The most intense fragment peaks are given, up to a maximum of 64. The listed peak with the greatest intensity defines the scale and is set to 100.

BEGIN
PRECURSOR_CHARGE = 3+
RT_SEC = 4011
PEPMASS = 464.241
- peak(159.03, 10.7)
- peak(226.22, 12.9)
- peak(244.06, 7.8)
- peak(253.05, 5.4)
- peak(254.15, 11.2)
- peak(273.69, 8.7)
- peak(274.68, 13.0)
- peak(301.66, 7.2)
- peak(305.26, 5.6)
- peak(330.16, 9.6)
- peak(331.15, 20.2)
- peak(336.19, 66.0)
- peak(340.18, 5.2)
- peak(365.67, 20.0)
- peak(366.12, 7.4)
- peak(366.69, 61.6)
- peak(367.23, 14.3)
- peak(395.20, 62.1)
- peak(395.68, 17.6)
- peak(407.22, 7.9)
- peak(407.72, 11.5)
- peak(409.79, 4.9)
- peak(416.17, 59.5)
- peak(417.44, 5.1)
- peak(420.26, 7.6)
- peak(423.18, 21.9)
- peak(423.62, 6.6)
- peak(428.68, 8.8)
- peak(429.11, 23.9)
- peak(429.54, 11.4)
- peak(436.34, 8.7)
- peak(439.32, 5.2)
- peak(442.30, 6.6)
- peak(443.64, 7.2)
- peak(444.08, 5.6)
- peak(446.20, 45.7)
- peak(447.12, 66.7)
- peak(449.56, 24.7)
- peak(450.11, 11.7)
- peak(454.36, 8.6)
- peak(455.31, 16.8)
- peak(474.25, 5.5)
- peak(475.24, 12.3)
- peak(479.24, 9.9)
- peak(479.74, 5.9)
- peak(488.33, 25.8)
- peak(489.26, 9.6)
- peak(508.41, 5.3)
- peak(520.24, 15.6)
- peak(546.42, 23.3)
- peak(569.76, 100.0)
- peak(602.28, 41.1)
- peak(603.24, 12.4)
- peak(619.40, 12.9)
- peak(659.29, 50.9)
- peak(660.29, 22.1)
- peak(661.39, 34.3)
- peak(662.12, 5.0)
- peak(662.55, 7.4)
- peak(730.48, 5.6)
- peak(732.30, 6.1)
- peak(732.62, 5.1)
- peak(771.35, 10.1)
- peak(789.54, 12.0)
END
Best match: (+304.21)-AAVDAGWYPH [near certain, 99%]
Modified residues: a TMTpro tag on the N-terminus
Molecular formula: C59[13C]7H92N14[15N]2O17
Intensity explained: 51%
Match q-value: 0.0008
Order taken from the database: A2-V3, P9-H10
Fragment ions: immonium W (159.03), y2+ (253.05), y4++ (301.66), y5++ (330.16), y6++ (365.67), b5++ (366.69), b6++ (395.20), y3+ (416.17), y7++ (423.18), b7-H2O++ (479.24), b7++ (488.33), y9++ (508.41), b3+ (546.42), b8++ (569.76), y4+ (602.28), y4+ isotope (603.24), y5+ (659.29), y5+ isotope (660.29), b4+ (661.39), y6+ (730.48), b5+ (732.30), b6+ (789.54)

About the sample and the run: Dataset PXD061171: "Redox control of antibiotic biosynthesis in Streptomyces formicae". In terms of species, the sample is from Streptomyces formicae. Recorded for this sample: material: whole-cell biomass; medium: SFM agar; time: 5 days growth. The sample was digested using trypsin. The spectra come from Orbitrap Eclipse, and fragmentation was by CID. Low-resolution MS/MS; allow 0.5 m/z on fragment masses.